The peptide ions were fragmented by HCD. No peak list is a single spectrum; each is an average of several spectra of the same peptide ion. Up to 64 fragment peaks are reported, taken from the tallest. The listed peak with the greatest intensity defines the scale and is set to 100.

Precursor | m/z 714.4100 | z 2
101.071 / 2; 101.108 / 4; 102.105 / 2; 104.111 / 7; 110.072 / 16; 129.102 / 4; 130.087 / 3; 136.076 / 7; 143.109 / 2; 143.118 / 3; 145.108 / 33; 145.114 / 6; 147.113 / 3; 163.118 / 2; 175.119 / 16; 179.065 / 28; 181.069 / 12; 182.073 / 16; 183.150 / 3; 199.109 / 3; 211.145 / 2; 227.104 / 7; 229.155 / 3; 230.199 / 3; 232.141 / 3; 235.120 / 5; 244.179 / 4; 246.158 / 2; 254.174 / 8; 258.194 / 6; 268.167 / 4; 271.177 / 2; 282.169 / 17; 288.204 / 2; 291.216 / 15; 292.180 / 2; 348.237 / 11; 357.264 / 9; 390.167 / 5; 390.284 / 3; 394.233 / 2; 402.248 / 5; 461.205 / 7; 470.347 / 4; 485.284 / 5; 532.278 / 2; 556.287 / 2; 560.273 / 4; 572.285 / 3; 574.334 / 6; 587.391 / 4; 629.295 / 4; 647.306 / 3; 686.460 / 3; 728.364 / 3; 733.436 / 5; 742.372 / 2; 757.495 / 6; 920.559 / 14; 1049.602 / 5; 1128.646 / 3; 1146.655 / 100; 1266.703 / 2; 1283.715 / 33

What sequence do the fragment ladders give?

Precursor m/z 714.4100 at 2+ works out to 1426.805 Da neutral mass.

Take water plus a proton (19.018) as the start and read the y series from the C-terminus:
y1 175.119: +156.101 = R
y2 288.204: +113.085 = L/I
y? 587.391: +299.187 = an unassigned stretch
y? 686.460: +99.069 = V
y? 757.495: +71.035 = A
y? 920.559: +163.064 = Y
y? 1049.602: +129.043 = E
y? 1146.655: +97.053 = P
Step from the last y ion to MH+: 281.16 = H with the terminal +144.10

b ions, from the N-terminus, starting at a proton (1.007):
b1 282.169: +281.162 = H with the terminal +144.10
b? 742.372: +460.203 = an unassigned stretch

Result: [+144.1021]-HPEYAV[gap 299.187]LR, incomplete where a mass is shown. Mass does not tell L from I, so L stands for either.

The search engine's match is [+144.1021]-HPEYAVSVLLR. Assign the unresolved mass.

- SVL: calculated 299.185, observed 299.187
Peptide mass: 1426.805 Da (calculated).

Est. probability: 99%
Assignments:
- 110.072: imm(H)
- 136.076: imm(Y)
- 145.108: cleaved tag
- 175.119: y1
- 254.174: a1
- 271.177: y2-NH3
- 282.169: b1
- 288.204: y2
- 390.167: internal PEY
- 461.205: internal PEYA
- 560.273: internal PEYAV
- 587.391: y5
- 647.306: internal PEYAVS
- 686.460: y6
- 742.372: b5
- 757.495: y7
- 920.559: y8
- 1049.602: y9
- 1128.646: y10-H2O
- 1146.655: y10